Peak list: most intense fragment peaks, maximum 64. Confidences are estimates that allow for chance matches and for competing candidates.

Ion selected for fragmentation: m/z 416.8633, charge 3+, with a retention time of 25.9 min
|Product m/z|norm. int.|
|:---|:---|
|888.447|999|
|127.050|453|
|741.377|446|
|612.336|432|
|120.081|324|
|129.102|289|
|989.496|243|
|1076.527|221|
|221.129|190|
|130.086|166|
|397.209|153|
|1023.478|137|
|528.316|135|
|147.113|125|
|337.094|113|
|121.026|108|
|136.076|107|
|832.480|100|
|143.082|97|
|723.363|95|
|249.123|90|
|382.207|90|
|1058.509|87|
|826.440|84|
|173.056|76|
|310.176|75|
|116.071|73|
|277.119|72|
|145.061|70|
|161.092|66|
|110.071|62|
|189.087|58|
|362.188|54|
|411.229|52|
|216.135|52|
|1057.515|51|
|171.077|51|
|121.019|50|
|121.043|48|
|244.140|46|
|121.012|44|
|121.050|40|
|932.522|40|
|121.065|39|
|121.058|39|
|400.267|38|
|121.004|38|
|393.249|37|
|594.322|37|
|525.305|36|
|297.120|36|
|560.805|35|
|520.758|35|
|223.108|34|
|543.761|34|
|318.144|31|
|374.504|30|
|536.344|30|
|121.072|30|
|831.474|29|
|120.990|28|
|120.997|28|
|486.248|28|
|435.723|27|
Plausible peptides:
1. GDSTFESKSYK (confidence 99%)
Modified residues: none | Calculated monoisotopic mass: 1247.5670 Da | Precursor error: +0.9 ppm | Intensity explained: 66% | Bonds covered: 9 of 10 | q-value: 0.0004
Assigned peaks:
y7 888.447
y6 741.377
y5 612.336
immonium F 120.081
y1-H2O 129.102
y8 989.496
y9 1076.527
internal-TF-CO 221.129
y1-NH3 130.086
y3 397.209
y1 147.113
immonium Y 136.076
y6-H2O 723.363
internal-TF 249.123
y9-H2O 1058.509
b2 173.056
y2 310.176
internal-FE 277.119
a2 145.061
internal-ST-CO 161.092
internal-ST 189.087
y6-H2O²⁺ 362.188
internal-SK 216.135
internal-ST-H2O 171.077
y5-H2O 594.322
y4 525.305
y8-H2O²⁺ 486.248
y7-H2O²⁺ 435.723

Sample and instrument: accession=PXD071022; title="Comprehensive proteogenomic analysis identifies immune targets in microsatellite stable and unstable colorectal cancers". The sample material stems from Homo sapiens. Sample details: material: primary tumor tissue (colon); clinical group: colorectal adenocarcinoma; extract: HLA class I peptides (W6/32 immunoprecipitation). There was no protease digestion in this experiment. Instrument used: Orbitrap Ascend.